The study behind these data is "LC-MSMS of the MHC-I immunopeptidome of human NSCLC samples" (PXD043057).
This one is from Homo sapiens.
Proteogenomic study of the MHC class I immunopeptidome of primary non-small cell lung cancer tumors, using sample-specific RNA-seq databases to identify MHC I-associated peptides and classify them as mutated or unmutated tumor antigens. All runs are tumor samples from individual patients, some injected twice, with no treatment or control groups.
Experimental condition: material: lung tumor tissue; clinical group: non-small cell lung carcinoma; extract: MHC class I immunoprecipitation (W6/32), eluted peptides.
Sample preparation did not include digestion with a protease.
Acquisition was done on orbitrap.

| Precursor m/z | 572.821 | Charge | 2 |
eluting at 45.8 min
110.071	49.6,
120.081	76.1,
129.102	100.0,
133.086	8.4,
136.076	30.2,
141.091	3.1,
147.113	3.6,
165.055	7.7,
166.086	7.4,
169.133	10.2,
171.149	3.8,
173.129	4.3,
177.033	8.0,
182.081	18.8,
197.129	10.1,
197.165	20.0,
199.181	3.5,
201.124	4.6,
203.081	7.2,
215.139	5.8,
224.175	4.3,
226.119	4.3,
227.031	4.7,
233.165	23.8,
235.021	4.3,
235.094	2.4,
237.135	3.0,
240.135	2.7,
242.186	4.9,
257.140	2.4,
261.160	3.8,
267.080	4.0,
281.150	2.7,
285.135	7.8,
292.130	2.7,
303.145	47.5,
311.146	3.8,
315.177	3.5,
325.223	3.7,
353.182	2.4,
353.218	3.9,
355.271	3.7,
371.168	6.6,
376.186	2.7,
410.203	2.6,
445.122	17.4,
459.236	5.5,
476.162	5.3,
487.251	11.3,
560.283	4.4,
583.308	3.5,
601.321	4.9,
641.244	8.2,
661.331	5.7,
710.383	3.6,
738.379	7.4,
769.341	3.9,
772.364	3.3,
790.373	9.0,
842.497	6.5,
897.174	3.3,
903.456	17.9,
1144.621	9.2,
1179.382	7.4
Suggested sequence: KIIETTGVHF
Estimated probability: 0.99
PTMs: none
Chemical formula: C53H85N13O15
Calculated monoisotopic mass: 1143.6288 Da
Intensity explained: 37%
Bonds covered: 7 of 9
From protein: WASH complex subunit 4 (WASHC4, Q2M389)
Taxon: Homo sapiens
Observed mass: 1143.627 Da
Identified fragments:
- 166.086: y1
- 303.145: y2
- 459.236: y4
- 560.283: y5
- 661.331: y6
- 790.373: y7
- 903.456: y8
- 242.186: b2
- 355.271: b3
- 842.497: b8
- 285.135: y2-18
- 772.364: y7-18
- 224.175: b2-18
- 110.071: immonium H
- 120.081: immonium F